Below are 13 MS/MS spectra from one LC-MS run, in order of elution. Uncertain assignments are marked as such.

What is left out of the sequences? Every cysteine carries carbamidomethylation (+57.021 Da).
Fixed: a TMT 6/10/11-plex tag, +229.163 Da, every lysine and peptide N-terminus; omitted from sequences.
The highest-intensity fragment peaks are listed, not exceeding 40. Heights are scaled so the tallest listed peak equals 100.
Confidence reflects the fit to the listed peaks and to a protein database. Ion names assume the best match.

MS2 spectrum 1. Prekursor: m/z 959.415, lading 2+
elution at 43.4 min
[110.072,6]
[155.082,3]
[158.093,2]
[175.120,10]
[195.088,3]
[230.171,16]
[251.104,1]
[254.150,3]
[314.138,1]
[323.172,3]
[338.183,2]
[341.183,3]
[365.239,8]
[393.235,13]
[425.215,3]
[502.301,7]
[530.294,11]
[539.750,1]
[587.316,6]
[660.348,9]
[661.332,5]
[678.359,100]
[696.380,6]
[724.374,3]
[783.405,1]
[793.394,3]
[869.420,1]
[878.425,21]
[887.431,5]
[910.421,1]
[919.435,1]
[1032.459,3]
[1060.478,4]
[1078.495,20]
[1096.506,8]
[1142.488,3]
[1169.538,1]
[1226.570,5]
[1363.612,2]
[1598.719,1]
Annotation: 110.072 [imm H] | 155.082 [internal PG] | 158.093 [y1-NH3] | 175.120 [y1] | 195.088 [internal HG] | 230.171 [cleaved tag] | 251.104 [internal SY] | 254.150 [internal PGV] | 338.183 [y2] | 341.183 [internal PGVS] | 365.239 [a1] | 393.235 [b1] | 425.215 [y3] | 502.301 [a2] | 530.294 [b2] | 587.316 [b3] | 660.348 [y6-H2O] | 661.332 [y6-NH3] | 678.359 [y6] | 696.380 [a4] | 724.374 [b4] | 793.394 [y7] | 910.421 [precursor-H3PO4++] | 1142.488 [b8-H3PO4]
Call: YHGHS(+79.97)M(+15.99)SDPGVSYR
Certainty: 55%
Could also be: YHGHSM(+15.99)S(+79.97)DPGVSYR [45%]
From protein: Pyruvate dehydrogenase E1 component subunit alpha, somatic form, mitochondrial (Pdha1, P35486)

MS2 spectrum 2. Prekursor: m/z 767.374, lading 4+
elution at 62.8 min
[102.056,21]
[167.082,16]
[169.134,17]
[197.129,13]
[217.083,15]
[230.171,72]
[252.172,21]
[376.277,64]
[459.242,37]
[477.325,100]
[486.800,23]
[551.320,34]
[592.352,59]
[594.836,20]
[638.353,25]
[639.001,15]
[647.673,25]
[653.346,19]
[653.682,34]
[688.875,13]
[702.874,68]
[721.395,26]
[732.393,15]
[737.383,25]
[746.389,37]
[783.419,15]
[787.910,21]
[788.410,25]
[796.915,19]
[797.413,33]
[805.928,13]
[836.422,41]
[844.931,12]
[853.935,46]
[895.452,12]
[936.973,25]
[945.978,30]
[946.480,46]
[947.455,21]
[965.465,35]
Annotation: 102.056 [imm E] | 217.083 [internal ES] | 230.171 [cleaved tag] | 376.277 [y1] | 459.242 [b2] | 477.325 [y2] | 486.800 [b5++] | 551.320 [b6++] | 592.352 [y3] | 594.836 [b7++] | 638.353 [b8++] | 702.874 [b9++] | 721.395 [y4] | 737.383 [b10-H3PO4++] | 787.910 [b11-H3PO4++] | 788.410 [b11-H3PO4++ iso1] | 836.422 [y5] | 844.931 [b12-H3PO4++] | 895.452 [b13-H3PO4++] | 945.978 [b14-H3PO4++] | 946.480 [b14-H3PO4++ iso1] | 947.455 [y6-H2O] | 965.465 [y6]
Call: NDGVKESSES(+79.97)TNTTIEDEDTK
Certainty: 55%
Could also be: NDGVKESSEST(+79.97)NTTIEDEDTK [25%]; NDGVKESSESTNT(+79.97)TIEDEDTK [15%]
From protein: Calcium/calmodulin-dependent protein kinase type II subunit alpha (Camk2a, P11798)

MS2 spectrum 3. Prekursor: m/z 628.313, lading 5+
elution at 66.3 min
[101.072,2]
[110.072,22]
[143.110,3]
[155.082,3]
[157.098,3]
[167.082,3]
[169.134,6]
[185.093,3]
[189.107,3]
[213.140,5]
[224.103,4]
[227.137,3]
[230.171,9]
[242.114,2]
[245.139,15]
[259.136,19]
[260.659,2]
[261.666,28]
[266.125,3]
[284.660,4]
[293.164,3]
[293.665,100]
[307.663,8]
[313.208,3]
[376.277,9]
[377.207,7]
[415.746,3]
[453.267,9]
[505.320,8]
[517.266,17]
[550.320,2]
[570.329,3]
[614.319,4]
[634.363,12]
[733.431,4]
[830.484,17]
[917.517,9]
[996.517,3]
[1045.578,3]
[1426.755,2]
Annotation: 101.072 [imm Q] | 110.072 [imm H] | 224.103 [internal PSG-H2O] | 230.171 [cleaved tag] | 242.114 [internal PSG] | 376.277 [y1] | 377.207 [b1] | 415.746 [y5++] | 505.320 [y2] | 517.266 [b3-H3PO4] | 614.319 [b4-H3PO4] | 634.363 [y3] | 733.431 [y4] | 830.484 [y5] | 917.517 [y6] | 1045.578 [y7] | 1426.755 [y10]
Call: M(+15.99)AS(+79.97)PPPSGPPSAAHTPFHQSPVEEK
Certainty: 90%
Could also be: none
Mods: oxidation on M1 and phosphorylation on S3; Elemental formula: C130[13C]8H212N33[15N]2O44PS; From protein: Microtubule-associated protein 1A (Map1a, Q9QYR6)

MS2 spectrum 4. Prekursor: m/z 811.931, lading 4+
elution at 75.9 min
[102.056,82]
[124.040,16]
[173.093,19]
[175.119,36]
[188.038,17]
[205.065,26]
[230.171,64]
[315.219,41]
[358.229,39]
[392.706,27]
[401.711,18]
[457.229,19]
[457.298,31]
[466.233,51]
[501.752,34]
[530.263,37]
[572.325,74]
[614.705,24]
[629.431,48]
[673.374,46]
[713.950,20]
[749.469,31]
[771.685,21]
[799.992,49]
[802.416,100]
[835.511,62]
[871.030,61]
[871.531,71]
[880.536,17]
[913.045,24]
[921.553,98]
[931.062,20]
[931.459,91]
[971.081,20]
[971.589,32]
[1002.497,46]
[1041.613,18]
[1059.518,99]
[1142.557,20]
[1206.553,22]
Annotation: 102.056 [imm E] | 173.093 [internal TA] | 175.119 [y1] | 205.065 [internal GM(+15.99)] | 230.171 [cleaved tag] | 315.219 [y3++] | 358.229 [b1] | 457.298 [b2] | 572.325 [b3] | 629.431 [y3] | 673.374 [b4] | 713.950 [y9-H3PO4++] | 749.469 [y10-H3PO4++] | 799.992 [y11-H3PO4++] | 802.416 [b5] | 835.511 [y12-H3PO4++] | 871.030 [y13-H3PO4++] | 871.531 [y13-H3PO4++ iso1] | 921.553 [y14-H3PO4++] | 931.459 [b6] | 971.081 [y15-H3PO4++] | 971.589 [y15-H3PO4++ iso1] | 1002.497 [b7] | 1059.518 [b8] | 1142.557 [b9-CH4SO] | 1206.553 [b9]
Call: QVDTEEAGM(+15.99)VTAATASNVKAS(+79.97)PKR
Certainty: 80%
Could also be: QVDTEEAGM(+15.99)VTAATAS(+79.97)NVKASPKR [15%]
From protein: PC4 and SFRS1-interacting protein (Psip1, Q99JF8)

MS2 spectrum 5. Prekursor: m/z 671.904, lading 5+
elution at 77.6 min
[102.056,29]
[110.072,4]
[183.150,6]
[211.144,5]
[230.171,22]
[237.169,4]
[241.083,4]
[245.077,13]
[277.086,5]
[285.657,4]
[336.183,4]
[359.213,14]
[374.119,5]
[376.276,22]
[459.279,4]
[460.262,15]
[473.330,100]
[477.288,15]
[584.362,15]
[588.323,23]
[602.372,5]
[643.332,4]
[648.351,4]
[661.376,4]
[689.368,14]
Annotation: 102.056 [imm E] | 110.072 [imm H] | 183.150 [internal PL-CO] | 211.144 [internal PL] | 230.171 [cleaved tag] | 237.169 [y2++] | 245.077 [internal ED] | 277.086 [internal EM(+15.99)] | 359.213 [b1] | 374.119 [internal EED] | 376.276 [y1] | 460.262 [b2] | 473.330 [y2] | 584.362 [y3-H2O] | 588.323 [b3] | 602.372 [y3] | 648.351 [internal PLATHQ] | 661.376 [a4] | 689.368 [b4]
Call: ETQTPLATHQS(+79.97)EEDEEDEEM(+15.99)VEPK
Certainty: 50%
Could also be: ETQTPLAT(+79.97)HQSEEDEEDEEM(+15.99)VEPK [30%]; ETQT(+79.97)PLATHQSEEDEEDEEM(+15.99)VEPK [10%]
From protein: Cytoplasmic dynein 1 intermediate chain 1 (Dync1i1, O88485)

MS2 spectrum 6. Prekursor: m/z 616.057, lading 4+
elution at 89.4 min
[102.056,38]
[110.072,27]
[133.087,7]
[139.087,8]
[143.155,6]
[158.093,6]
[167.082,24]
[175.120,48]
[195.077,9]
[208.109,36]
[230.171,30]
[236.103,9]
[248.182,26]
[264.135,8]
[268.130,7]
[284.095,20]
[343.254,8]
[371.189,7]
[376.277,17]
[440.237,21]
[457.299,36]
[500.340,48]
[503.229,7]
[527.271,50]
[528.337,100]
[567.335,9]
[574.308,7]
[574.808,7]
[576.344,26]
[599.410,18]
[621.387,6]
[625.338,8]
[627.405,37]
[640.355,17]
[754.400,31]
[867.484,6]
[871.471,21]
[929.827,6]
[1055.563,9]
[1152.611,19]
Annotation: 102.056 [imm E] | 110.072 [imm H] | 158.093 [y1-NH3] | 175.120 [y1] | 230.171 [cleaved tag] | 343.254 [b1] | 440.237 [y4] | 457.299 [b3] | 500.340 [a4] | 527.271 [y5] | 528.337 [b4] | 599.410 [a5] | 625.338 [y12++] | 627.405 [b5] | 640.355 [y6] | 754.400 [y7] | 867.484 [y8] | 871.471 [b7] | 1055.563 [y10] | 1152.611 [y11]
Call: LGGAVEDSSS(+79.97)PPSTLNLSGAHR
Certainty: 70%
Could also be: LGGAVEDSS(+79.97)SPPSTLNLSGAHR [15%]; LGGAVEDS(+79.97)SSPPSTLNLSGAHR [10%]
From protein: Caytaxin (Atcay, Q8BHE3)

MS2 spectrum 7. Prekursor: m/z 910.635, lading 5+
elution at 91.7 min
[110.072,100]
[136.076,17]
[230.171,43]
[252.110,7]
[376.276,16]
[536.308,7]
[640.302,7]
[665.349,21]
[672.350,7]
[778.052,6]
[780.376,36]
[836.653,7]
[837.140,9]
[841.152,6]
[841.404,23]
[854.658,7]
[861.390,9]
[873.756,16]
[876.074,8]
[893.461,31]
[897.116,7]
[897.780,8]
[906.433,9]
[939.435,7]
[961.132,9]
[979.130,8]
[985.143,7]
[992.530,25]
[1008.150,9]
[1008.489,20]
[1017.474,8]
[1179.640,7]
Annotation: 110.072 [imm H] | 136.076 [imm Y] | 230.171 [cleaved tag] | 252.110 [internal NH] | 376.276 [y1] | 536.308 [y2] | 665.349 [y3] | 780.376 [y4] | 893.461 [y5] | 992.530 [y6]
Call: T(+79.97)QSIYDDKNHRESNSNQCVYAAHNSVVIDECK
Certainty: 25%
Could also be: TQS(+79.97)IYDDKNHRESNSNQCVYAAHNSVVIDECK [15%]

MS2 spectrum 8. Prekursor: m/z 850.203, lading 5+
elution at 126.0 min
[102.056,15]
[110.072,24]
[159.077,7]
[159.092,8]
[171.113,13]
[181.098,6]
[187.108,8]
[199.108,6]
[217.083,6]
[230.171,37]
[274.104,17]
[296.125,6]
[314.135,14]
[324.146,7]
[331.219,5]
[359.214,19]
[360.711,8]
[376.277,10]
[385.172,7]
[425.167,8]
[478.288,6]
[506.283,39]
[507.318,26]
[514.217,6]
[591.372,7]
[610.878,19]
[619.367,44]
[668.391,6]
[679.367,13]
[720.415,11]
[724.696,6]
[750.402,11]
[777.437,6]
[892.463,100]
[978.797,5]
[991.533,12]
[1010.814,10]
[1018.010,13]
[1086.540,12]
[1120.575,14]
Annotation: 102.056 [imm E] | 110.072 [imm H] | 159.077 [internal TG] | 159.092 [imm W] | 171.113 [internal PT-CO] | 181.098 [internal PT-H2O] | 199.108 [internal PT] | 217.083 [internal TD] | 230.171 [cleaved tag] | 274.104 [internal TGD] | 296.125 [internal PTD-H2O] | 314.135 [internal PTD] | 324.146 [internal WH] | 331.219 [a1] | 359.214 [b1] | 376.277 [y1] | 385.172 [internal PTDA] | 478.288 [a2] | 506.283 [b2] | 507.318 [y2] | 514.217 [internal PTDAE] | 591.372 [a3] | 610.878 [y7++] | 619.367 [b3] | 668.391 [y8++] | 679.367 [y4] | 720.415 [b4] | 750.402 [y5] | 777.437 [b5] | 892.463 [b6] | 991.533 [b7] | 1018.010 [y14-H3PO4++] | 1086.540 [y15-H3PO4++] | 1120.575 [b8]
Call: EFITGDVEPTDAESAWHS(+79.97)ENEEEDKLAGDMK
Certainty: 95%
Could also be: none
Mods: phosphorylation on S18; Elemental formula: C171[13C]12H280N40[15N]3O68PS; From protein: Nucleosome assembly protein 1-like 4 (Nap1l4, Q78ZA7)

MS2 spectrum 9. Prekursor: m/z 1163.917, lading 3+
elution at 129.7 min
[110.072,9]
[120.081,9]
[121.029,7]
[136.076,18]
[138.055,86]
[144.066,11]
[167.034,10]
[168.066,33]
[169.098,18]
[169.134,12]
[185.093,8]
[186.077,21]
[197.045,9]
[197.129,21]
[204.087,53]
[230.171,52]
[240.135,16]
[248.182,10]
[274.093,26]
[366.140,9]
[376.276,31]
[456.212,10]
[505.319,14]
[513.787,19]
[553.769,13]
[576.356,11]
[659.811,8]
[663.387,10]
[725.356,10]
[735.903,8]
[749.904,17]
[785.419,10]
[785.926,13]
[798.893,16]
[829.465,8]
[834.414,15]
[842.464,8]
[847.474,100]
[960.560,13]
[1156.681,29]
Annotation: 120.081 [imm F] | 230.171 [cleaved tag] | 240.135 [internal PAA] | 376.276 [y1] | 456.212 [internal PAASE] | 505.319 [y2] | 513.787 [b8-H3PO4++] | 553.769 [b8-H2O++] | 576.356 [y3] | 663.387 [y4] | 725.356 [b11-H3PO4++] | 798.893 [b12-H3PO4++] | 829.465 [y6-H2O] | 834.414 [b13-H3PO4++] | 847.474 [y6] | 960.560 [y7] | 1156.681 [y9]
Call: RRGSGS(+79.97)VDET(+79.97)LFALPAASEPVIPSSAEK
Certainty: 30%
Could also be: RRGS(+79.97)GS(+79.97)VDETLFALPAASEPVIPSSAEK [30%]; RRGS(+79.97)GSVDET(+79.97)LFALPAASEPVIPSSAEK [25%]
From protein: Reticulon-4 (Rtn4, Q99P72)

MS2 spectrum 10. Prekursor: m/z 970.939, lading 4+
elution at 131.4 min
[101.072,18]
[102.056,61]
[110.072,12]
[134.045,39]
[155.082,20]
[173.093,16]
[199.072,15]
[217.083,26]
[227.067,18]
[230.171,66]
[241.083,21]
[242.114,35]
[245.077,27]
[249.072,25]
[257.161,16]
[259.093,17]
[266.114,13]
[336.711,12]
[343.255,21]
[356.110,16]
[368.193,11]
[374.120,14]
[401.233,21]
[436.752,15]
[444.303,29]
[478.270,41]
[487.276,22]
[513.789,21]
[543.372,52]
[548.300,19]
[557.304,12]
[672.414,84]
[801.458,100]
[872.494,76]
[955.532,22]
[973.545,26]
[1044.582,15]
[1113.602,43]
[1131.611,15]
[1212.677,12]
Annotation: 101.072 [imm Q] | 102.056 [imm E] | 134.045 [y1] | 155.082 [internal AT-H2O] | 173.093 [internal AT] | 199.072 [internal SE-H2O] | 217.083 [internal SE] | 227.067 [internal DE-H2O] | 230.171 [cleaved tag] | 241.083 [internal EE-H2O] | 245.077 [internal DE] | 249.072 [y2] | 259.093 [internal EE] | 343.255 [b1] | 356.110 [internal DEE-H2O] | 374.120 [internal DEE] | 444.303 [b2] | 543.372 [b3] | 672.414 [b4] | 801.458 [b5] | 872.494 [b6] | 955.532 [b7-H2O] | 973.545 [b7] | 1044.582 [b8] | 1113.602 [b9-H2O] | 1131.611 [b9] | 1212.677 [b10-H2O]
Call: LTVEEATASVSEGGGLQGIS(+79.97)MKDSDEEDEEDD
Certainty: 25%
Could also be: LTVEEATASVSEGGGLQGISMKDS(+79.97)DEEDEEDD [25%]; LTVEEATASVS(+79.97)EGGGLQGISMKDSDEEDEEDD [20%]; LTVEEATAS(+79.97)VSEGGGLQGISMKDSDEEDEEDD [15%]
From protein: Calcium-dependent secretion activator 1 (Cadps, Q80TJ1)

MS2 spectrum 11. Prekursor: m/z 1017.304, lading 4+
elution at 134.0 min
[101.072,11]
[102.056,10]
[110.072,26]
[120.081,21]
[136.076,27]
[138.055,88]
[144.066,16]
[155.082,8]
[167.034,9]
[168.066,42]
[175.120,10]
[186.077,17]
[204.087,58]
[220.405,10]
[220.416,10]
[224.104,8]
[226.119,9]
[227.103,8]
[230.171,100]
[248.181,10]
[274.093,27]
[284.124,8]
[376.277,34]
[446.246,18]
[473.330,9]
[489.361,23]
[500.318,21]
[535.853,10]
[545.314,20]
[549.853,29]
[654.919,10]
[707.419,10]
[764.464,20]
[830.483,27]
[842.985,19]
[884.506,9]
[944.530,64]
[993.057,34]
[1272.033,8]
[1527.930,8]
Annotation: 102.056 [imm E] | 120.081 [imm F] | 230.171 [cleaved tag] | 376.277 [y1] | 446.246 [b2] | 489.361 [y2] | 500.318 [b5++] | 545.314 [b3] | 549.853 [b6++] | 654.919 [b8++] | 707.419 [y9-NH3++] | 764.464 [y10++] | 830.483 [y5] | 1527.930 [y10]
Call: ESVPKVPLLFS(+79.97)DEEDSEVPSGVKPEDLK
Certainty: 45%
Could also be: ESVPKVPLLFSDEEDS(+79.97)EVPSGVKPEDLK [45%]
From protein: WASH complex subunit 2 (Washc2, Q6PGL7)

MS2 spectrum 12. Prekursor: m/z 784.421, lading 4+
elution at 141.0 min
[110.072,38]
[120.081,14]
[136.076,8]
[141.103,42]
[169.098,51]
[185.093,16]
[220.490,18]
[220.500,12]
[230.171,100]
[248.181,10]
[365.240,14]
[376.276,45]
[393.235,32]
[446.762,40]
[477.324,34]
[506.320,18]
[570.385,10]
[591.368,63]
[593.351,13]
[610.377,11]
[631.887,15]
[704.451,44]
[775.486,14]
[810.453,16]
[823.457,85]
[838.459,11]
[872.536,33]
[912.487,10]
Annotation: 120.081 [imm F] | 136.076 [imm Y] | 141.103 [internal PA-CO] | 169.098 [internal PA] | 185.093 [internal PS] | 230.171 [cleaved tag] | 365.240 [a1] | 376.276 [y1] | 393.235 [b1] | 477.324 [y2] | 506.320 [b2] | 591.368 [y3] | 593.351 [b3] | 704.451 [y4] | 775.486 [y5] | 823.457 [b5-H3PO4] | 838.459 [b11-H3PO4++] | 872.536 [y6]
Call: YLSFT(+79.97)PPEKDGFPSGTPALNTK
Certainty: 95%
Could also be: none
Mods: phosphorylation on T5; Elemental formula: C133[13C]12H224N28[15N]3O43P; From protein: Serine/threonine-protein kinase PAK 2 (Pak2, Q8CIN4)

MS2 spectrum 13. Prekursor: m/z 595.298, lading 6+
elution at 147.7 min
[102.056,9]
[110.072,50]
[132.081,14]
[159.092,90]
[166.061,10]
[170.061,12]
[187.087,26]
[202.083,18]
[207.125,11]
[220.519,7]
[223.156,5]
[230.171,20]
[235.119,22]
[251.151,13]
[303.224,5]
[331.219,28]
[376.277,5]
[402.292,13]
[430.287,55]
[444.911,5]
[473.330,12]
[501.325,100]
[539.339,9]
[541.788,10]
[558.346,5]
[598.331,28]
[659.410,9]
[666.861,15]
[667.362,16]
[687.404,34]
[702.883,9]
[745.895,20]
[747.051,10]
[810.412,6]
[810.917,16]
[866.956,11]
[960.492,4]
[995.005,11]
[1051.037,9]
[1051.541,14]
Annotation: 102.056 [imm E] | 110.072 [imm H] | 159.092 [imm W] | 207.125 [internal PH-CO] | 223.156 [internal HL-CO] | 230.171 [cleaved tag] | 235.119 [internal PH] | 251.151 [internal HL] | 303.224 [a1] | 331.219 [b1] | 376.277 [y1] | 402.292 [a2] | 430.287 [b2] | 444.911 [y8+++] | 473.330 [a3] | 501.325 [b3] | 539.339 [y2] | 541.788 [y6++] | 598.331 [y7++] | 659.410 [a4] | 666.861 [y8++] | 667.362 [y8++ iso1] | 687.404 [b4] | 745.895 [y10++] | 810.412 [y11++] | 866.956 [y12++] | 1051.037 [y16-H2O++] | 1051.541 [y16-NH3++]
Call: TVAWVS(+79.97)NM(+15.99)PHLSADIESAHIEREEYK
Certainty: 50%
Could also be: TVAWVSNM(+15.99)PHLS(+79.97)ADIESAHIEREEYK [35%]
From protein: Ras/Rap GTPase-activating protein SynGAP (Syngap1, F6SEU4)

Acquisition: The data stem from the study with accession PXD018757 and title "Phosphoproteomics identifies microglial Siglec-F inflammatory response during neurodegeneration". The biological material was derived from Mus musculus. Sample details: method: TMT labelled, phosphopeptide enrichment, LC-MS/MS. Protein digestion was performed with trypsin. Fragmentation was done with HCD.